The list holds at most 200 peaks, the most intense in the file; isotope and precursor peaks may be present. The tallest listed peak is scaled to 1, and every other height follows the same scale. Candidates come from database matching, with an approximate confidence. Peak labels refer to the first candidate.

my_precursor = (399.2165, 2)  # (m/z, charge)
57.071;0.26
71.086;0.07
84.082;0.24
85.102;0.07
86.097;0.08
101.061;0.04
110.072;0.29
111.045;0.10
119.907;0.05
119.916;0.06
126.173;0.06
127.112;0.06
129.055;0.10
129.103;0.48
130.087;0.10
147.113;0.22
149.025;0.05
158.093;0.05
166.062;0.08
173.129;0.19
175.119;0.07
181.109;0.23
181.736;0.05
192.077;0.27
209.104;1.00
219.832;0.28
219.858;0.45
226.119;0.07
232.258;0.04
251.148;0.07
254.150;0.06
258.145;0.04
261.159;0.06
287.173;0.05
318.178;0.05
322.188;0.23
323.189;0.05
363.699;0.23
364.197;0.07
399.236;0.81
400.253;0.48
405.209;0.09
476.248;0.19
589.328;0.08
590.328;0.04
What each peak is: 147.113 y1, 261.159 y2, 318.178 y3, 405.209 y4, 476.248 y5, 589.328 y6, 363.699 y7(2+), 209.104 b2, 322.188 b3, 129.103 y1-H2O, 130.087 y1-NH3, 181.109 a2, 84.082 immonium K-NH3, 86.097 immonium L/I, 110.072 immonium H, 323.189 b3 iso1, 364.197 y7(2+) iso1, 590.328 y6 iso1
Top hit: AHIASGNK (almost certain, 99%)
Modified residues: none
Elemental formula: C33H56N12O11
Calculated mass: 796.4192 Da
Explained intensity: 48%
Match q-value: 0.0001
Residues the ladder does not order: none

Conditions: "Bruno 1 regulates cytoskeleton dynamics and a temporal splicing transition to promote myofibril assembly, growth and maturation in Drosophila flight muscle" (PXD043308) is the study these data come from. Sample origin: Drosophila melanogaster. Experimental condition: material: flight muscle. Enzymatic digestion was performed using trypsin. Measured on Q Exactive HF (HCD).